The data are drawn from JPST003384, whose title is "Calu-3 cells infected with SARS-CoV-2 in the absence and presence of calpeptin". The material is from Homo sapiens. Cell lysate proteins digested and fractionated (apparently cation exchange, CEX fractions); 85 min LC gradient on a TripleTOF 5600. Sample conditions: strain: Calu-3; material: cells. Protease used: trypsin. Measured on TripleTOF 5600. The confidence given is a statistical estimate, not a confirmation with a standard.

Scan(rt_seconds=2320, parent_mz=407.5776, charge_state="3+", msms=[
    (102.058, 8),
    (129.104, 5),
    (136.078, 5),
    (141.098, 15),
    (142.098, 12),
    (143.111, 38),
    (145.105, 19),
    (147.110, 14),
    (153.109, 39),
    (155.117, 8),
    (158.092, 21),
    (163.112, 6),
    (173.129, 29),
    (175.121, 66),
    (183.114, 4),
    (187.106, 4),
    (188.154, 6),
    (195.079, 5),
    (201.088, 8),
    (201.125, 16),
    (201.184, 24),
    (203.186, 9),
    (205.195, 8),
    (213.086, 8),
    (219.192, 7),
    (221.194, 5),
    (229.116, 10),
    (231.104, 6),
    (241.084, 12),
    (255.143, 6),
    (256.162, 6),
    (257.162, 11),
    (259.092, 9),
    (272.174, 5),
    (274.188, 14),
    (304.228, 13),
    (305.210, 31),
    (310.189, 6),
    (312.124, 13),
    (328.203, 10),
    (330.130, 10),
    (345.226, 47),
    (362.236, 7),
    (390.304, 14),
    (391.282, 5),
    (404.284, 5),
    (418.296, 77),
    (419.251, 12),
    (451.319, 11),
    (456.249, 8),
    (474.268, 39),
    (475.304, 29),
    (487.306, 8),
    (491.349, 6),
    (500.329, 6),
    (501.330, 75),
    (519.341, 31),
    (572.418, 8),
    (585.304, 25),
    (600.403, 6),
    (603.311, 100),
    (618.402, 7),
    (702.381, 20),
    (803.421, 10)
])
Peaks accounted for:
y1-17: 158.092
internal TV-28: 173.129
y1: 175.121
internal TV-18: 183.114
internal EA: 201.088
internal TV: 201.125
internal EE-18: 241.084
y2-17: 257.162
internal EE: 259.092
y2: 274.188
y3-17: 328.203
internal EEA: 330.130
y3: 345.226
a1: 390.304
b1: 418.296
y4-18: 456.249
y4: 474.268
a2: 491.349
b2-18: 501.330
b2: 519.341
y5-18: 585.304
b3-18: 600.403
y5: 603.311
b3: 618.402
y6: 702.381
y7: 803.421
Top candidate: [iTRAQ8plex]-LTVEEAVR
Assignment confidence: 99%
Modifications: an iTRAQ 8-plex tag on the N-terminus
Calculated monoisotopic mass: 1219.7079 Da
Precursor error: +2.5 ppm
Matched intensity: 61%
Backbone bonds with an ion: 7 of 7
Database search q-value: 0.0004
Order not shown by the fragments: none